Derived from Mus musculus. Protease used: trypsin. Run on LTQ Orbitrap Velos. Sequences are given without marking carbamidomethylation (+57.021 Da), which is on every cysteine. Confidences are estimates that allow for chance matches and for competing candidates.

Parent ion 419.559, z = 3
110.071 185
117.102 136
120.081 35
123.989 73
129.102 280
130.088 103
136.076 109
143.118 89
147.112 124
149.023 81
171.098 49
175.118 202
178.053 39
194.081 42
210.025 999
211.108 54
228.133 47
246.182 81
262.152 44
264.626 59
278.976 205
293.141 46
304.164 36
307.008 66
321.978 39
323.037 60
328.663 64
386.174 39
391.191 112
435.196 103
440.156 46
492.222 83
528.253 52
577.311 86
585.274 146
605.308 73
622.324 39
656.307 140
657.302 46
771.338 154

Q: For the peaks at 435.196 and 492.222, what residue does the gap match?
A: Difference 57.026, in line with glycine (G) (residue mass 57.021).

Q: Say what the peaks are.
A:
147.112	y1 +K
246.182	y2 +V
435.196	b3 +RYD
492.222	b4 +G
605.308	b5 +L
129.102	y1-H2O
130.088	y1-NH3
577.311	a5
136.076	imm Y

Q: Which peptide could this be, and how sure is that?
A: RYDGLKYDVK
Estimated probability: 99%

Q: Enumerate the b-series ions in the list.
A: b3, b4 and b5.

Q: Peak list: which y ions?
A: y1 and y2.

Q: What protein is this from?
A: Translin (Tsn, Q62348), residues 194 to 203.